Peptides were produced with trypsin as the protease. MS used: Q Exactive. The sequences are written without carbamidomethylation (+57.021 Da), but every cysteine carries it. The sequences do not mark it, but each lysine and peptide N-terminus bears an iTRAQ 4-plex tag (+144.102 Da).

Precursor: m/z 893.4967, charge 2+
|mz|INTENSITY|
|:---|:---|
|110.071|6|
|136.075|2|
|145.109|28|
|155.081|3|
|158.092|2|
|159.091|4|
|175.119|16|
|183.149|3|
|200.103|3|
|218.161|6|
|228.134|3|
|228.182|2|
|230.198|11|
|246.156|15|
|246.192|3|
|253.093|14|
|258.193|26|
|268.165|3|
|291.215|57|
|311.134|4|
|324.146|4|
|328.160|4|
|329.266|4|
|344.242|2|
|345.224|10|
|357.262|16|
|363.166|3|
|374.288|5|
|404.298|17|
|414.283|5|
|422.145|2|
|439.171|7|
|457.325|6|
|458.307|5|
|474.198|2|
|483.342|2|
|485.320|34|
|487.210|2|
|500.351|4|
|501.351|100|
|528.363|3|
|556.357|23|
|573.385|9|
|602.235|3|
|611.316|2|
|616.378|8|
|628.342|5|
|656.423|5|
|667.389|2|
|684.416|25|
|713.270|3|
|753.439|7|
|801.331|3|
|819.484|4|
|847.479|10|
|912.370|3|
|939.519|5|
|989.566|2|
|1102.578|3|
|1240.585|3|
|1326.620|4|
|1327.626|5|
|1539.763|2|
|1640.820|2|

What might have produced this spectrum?
LVQAQYWHDPIK - almost certain

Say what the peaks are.
110.071 immonium H
136.075 immonium Y
145.109 intact tag
159.091 immonium W
200.103 internal QA
228.134 internal VQ
230.198 a1
253.093 internal HD
258.193 b1
291.215 y1
324.146 internal WH
328.160 internal QAQ
329.266 a2
357.262 b2
363.166 internal AQY
404.298 y2
439.171 internal WHD
457.325 a3
483.342 y3-18
485.320 b3
487.210 internal YWH
501.351 y3
528.363 a4
556.357 b4
602.235 internal YWHD
616.378 y4
656.423 a5
667.389 b5-17
684.416 b5
753.439 y5
819.484 a6
847.479 b6
939.519 y6
1102.578 y7